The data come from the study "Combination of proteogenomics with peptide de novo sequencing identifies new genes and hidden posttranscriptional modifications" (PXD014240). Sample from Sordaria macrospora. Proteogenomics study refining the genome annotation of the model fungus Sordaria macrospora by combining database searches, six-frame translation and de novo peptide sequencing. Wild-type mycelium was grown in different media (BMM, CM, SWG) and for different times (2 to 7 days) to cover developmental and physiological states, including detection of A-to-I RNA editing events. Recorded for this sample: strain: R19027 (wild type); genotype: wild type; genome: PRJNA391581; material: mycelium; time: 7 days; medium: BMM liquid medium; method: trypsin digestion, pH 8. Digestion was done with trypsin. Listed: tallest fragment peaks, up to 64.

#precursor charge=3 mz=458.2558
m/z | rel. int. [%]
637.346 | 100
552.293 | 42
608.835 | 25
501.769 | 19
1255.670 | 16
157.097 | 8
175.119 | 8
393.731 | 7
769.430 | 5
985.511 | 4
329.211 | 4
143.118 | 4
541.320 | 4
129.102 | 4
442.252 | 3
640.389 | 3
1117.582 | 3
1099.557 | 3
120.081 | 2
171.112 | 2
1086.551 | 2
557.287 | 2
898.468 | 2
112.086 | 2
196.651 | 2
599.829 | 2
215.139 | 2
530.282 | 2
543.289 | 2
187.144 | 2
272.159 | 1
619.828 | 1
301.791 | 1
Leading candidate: VGLTSEEVVQRR
Reliability: 0.99
Runners-up: none in contention
Modifications: none | Formula: C57H101N19O20 | Monoisotopic mass: 1371.7470 Da | Matched intensity: 94% | Bond coverage: 7 of 11 | Organism: Sordaria macrospora | Residues the ladder does not order: S5-E6, V8-R11
Explained peaks: 175.119 is y1; 329.211 is y5(2+); 393.731 is y6(2+); 501.769 is y8(2+); 552.293 is y9(2+); 608.835 is y10(2+); 637.346 is y11(2+); 157.097 is b2; 599.829 is b11(2+); 442.252 is y3-NH3; 541.320 is y4-NH3; 640.389 is y5-NH3; 769.430 is y6-NH3; 898.468 is y7-NH3; 985.511 is y8-NH3; 1086.551 is y9-NH3; 543.289 is y9-H2O(2+); 1255.670 is y11-H2O; 129.102 is a2; 143.118 is internal GL-CO; 171.112 is internal GL; 187.144 is internal LT-CO; 215.139 is internal LT; 272.159 is internal GLT; 112.086 is imm R-NH3